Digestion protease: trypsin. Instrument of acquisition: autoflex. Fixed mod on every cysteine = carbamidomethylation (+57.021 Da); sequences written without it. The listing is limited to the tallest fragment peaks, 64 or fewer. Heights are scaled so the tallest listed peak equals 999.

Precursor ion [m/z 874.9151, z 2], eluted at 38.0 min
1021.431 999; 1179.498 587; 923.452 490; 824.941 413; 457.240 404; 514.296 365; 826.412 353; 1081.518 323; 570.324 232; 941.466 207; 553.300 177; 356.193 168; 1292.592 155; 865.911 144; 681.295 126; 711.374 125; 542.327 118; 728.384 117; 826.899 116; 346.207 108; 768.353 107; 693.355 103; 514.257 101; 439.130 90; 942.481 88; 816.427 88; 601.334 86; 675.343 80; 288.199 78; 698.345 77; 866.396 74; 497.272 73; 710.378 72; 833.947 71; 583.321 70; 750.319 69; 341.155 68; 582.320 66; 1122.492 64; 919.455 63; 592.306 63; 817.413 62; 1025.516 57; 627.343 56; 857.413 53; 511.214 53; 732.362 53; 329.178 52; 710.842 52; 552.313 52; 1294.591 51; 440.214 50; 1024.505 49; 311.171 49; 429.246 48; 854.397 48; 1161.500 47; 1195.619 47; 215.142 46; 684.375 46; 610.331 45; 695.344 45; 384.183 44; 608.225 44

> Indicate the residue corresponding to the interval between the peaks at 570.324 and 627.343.
Measured gap 57.019 versus residue mass 57.021: a match to glycine (G).

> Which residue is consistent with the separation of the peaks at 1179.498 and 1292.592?
Difference 113.094, in line with leucine or isoleucine (L/I) (residue mass 113.084).

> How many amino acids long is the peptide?
15 residues long.

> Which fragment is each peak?
215.142 is b2, 288.199 is y2, 311.171 is b3-18, 329.178 is b3, 356.193 is LNQ internal, 384.183 is GTPQ internal, 429.246 is a4, 440.214 is b4-17, 457.240 is b4, 497.272 is y4-17, 511.214 is y8^2, 514.296 is y4, 542.327 is a5, 552.313 is b5-18, 553.300 is b5-17, 570.324 is b5, 583.321 is y5-98, 610.331 is b6-17, 627.343 is b6, 681.295 is y5, 698.345 is y6-98, 710.378 is b7-18, 711.374 is b7-17, 728.384 is b7, 826.412 is y7-98, 865.911 is parent-18^2, 866.396 is parent-17^2, 923.452 is y8-98, 1021.431 is y8, 1024.505 is y9-98, 1025.516 is y9-98 iso1, 1081.518 is y10-98, 1122.492 is y9, 1161.500 is y10-18, 1179.498 is y10, 1292.592 is y11

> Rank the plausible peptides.
TLNQLGTPQDS(+79.97)PELR (prob. 99%)

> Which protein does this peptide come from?
Syntaxin-7 (STX7, O15400), residues 35 to 49.